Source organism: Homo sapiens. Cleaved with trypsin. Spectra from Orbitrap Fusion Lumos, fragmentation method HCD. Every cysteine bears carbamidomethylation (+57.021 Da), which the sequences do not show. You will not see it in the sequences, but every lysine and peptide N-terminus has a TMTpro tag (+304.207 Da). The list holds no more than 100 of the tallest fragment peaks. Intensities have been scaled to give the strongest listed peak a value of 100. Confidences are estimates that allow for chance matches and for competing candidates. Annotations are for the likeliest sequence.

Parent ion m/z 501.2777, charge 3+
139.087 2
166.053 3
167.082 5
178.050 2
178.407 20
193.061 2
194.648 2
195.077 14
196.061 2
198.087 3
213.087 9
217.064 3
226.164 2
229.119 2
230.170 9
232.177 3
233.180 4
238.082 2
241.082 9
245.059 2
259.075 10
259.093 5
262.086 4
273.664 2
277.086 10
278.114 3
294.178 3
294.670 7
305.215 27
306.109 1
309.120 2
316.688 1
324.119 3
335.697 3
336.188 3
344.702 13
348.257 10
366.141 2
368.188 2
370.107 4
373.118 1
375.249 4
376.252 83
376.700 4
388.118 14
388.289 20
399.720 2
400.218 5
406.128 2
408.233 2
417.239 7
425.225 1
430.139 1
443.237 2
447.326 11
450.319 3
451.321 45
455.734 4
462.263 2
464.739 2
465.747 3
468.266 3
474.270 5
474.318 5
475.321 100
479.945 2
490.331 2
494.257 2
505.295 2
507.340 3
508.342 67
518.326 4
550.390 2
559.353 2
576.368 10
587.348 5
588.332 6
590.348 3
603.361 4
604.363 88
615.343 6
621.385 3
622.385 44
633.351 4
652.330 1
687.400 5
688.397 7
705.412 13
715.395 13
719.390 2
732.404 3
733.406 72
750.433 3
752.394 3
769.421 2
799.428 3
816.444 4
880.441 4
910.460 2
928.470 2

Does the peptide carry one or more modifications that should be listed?
Yes, modified as follows: oxidation on M5.

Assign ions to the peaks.
b2+ = 475.32; b3+ = 604.36; b1+ = 376.25; b4+ = 733.41; y2+ = 508.34; y1+ = 451.32; y3+ = 622.39; cleaved tag = 305.22; int. EEM[Oxidation]-H2O = 388.12; b4-H2O+ = 715.40; a4+ = 705.41; a2+ = 447.33; a3+ = 576.37; a1+ = 348.26; int. EM[Oxidation] = 277.09; int. EM[Oxidation]-H2O = 259.08; int. EE-H2O = 241.08; int. EE = 259.09; y4-NH3++ = 376.70; b5-CH4SO+ = 816.44; int. M[Oxidation]N = 262.09; b5+ = 880.44; y4-NH3+ = 752.39; prec-CH4SO+++ = 479.95; int. EEM[Oxidation] = 406.13; y2-H2O+ = 490.33; y1++ = 226.16; y4+ = 769.42; int. VE = 229.12

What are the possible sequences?
AVEEM[Oxidation]NGK (secure, 99%)